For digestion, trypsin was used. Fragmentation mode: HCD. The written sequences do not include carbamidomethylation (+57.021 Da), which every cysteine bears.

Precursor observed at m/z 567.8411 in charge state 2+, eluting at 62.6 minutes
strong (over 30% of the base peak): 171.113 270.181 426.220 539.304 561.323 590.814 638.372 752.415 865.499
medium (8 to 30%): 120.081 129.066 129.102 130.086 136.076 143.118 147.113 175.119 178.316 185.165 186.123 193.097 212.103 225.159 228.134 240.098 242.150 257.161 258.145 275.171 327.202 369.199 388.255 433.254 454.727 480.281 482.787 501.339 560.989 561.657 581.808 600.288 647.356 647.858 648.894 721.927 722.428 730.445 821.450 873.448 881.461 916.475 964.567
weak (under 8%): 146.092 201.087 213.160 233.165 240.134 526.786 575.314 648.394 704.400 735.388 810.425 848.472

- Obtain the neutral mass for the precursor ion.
  1133.668 Da, from (m/z − 1.00728) × 2.

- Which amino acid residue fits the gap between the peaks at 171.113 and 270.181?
  A difference of 99.068 is observed; it matches valine (V), residue mass 99.068.

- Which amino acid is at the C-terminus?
  Arginine [R].

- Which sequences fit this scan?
  GLVLNVLGGHR - 99%

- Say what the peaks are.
  752.415 y7, 865.499 y8, 539.304 y5, 270.181 b3, 426.220 y4, 638.372 y6, 171.113 b2, 964.567 y9, 143.118 a2, 175.119 y1, 327.202 int. VLN, 433.254 y8²⁺, 228.134 int. LN, 482.787 y9²⁺, 185.165 int. LV-CO, 480.281 b5-NH3, 369.199 y3, 735.388 y7-NH3, 848.472 y8-NH3, 213.160 int. LV

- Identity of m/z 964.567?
  m/z 964.567, ion y9, the last 9 residues (VLNVLGGHR), charge 1+.

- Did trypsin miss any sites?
  No missed sites.